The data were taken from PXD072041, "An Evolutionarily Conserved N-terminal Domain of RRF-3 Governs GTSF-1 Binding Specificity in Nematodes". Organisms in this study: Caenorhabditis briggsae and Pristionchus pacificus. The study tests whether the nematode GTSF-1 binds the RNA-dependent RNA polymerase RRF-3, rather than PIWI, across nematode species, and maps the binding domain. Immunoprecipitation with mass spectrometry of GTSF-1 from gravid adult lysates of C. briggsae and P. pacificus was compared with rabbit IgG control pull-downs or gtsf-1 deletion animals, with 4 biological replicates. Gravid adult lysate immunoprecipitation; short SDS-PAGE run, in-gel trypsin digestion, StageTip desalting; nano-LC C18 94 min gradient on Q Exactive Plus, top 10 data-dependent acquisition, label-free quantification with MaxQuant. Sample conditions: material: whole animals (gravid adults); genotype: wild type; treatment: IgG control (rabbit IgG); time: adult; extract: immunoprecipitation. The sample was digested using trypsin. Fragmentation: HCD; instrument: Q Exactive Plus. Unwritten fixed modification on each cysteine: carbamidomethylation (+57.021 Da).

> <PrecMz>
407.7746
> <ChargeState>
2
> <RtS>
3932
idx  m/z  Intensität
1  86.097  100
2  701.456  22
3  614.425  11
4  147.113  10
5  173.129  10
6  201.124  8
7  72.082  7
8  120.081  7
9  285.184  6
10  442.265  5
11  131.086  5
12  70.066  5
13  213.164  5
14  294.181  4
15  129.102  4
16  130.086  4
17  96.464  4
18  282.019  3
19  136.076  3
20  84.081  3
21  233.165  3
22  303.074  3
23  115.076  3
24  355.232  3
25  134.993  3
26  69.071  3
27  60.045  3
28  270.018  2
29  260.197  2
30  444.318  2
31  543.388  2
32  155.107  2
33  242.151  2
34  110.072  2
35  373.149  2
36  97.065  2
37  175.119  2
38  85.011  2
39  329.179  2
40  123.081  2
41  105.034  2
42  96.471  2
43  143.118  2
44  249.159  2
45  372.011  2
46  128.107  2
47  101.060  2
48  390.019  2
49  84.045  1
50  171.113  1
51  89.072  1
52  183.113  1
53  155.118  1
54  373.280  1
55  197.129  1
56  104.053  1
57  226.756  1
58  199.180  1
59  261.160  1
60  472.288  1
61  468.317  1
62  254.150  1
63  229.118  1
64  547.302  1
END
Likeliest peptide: ISAVALIK, high
Modified residues: none
Molecular formula: C38H71N9O10
Theoretical neutral mass: 813.5324 Da
Mass error: +2.8 ppm
Matched intensity: 67%
Backbone bonds with an ion: 7 of 7
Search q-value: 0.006
Neutral mass: 813.535 Da
Order not shown by the fragments: none
Fragment assignments:
  60.045 imm S
  72.082 imm V
  84.081 imm K-17
  86.097 imm L/I
  129.102 y1-18
  130.086 y1-17
  143.118 internal AV-28
  147.113 y1
  171.113 internal AV
  173.129 a2
  183.113 b2-18
  201.124 b2
  242.151 internal AVA
  254.150 b3-18
  260.197 y2
  355.232 internal AVAL
  373.280 y3
  442.265 b5
  444.318 y4
  543.388 y5
  614.425 y6
  701.456 y7